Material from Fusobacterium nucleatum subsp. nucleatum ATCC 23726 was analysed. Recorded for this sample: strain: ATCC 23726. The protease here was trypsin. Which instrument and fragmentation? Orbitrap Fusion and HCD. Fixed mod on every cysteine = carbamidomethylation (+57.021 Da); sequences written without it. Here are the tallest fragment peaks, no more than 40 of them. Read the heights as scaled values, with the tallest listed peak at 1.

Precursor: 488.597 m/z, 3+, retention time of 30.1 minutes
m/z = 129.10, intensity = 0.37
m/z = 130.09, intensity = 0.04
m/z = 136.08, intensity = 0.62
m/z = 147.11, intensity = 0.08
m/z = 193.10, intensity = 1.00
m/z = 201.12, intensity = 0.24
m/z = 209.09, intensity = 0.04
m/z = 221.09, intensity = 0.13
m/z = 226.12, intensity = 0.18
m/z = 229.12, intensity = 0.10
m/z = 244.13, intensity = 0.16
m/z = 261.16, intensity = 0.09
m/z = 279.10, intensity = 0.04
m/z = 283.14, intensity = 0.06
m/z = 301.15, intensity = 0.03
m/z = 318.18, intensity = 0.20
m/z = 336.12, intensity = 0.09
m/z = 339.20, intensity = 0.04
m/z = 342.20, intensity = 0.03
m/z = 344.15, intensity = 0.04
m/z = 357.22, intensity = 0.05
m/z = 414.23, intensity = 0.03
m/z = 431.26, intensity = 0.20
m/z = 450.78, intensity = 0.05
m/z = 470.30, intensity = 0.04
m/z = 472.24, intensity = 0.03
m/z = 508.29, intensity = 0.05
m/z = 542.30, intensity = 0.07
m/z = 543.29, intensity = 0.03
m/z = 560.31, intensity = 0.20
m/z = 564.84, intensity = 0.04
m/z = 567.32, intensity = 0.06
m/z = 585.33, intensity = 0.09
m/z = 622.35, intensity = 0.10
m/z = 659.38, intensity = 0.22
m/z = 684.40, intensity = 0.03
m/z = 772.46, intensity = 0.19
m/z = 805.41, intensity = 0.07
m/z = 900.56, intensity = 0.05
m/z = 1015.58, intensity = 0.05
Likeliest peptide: GYDLDKLVELGNK
How sure: 99%
Chemical formula: C65H106N16O22 | Theoretical neutral mass: 1462.7668 Da | Backbone bonds with an ion: 11 of 12 | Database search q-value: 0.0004 | Residues whose order the peaks leave open: G1-Y2
Annotation:
ion	m/z
y1	147.11
y2	261.16
y3	318.18
y4	431.26
y5	560.31
y6	659.38
y7	772.46
y8	900.56
y8^2	450.78
y9	1015.58
y9^2	508.29
y10^2	564.84
y11^2	622.35
b2	221.09
b3	336.12
b7	805.41
y1-H2O	129.10
y1-NH3	130.09
y2-NH3	244.13
y3-NH3	301.15
y4-NH3	414.23
y5-H2O	542.30
a2	193.10
internal-DL-CO	201.12
internal-DL	229.12
internal-YD	279.10
internal-LVE	342.20
internal-DLD	344.15
internal-LDK	357.22
internal-LDKL	470.30
internal-DLDK	472.24
imm(Y)	136.08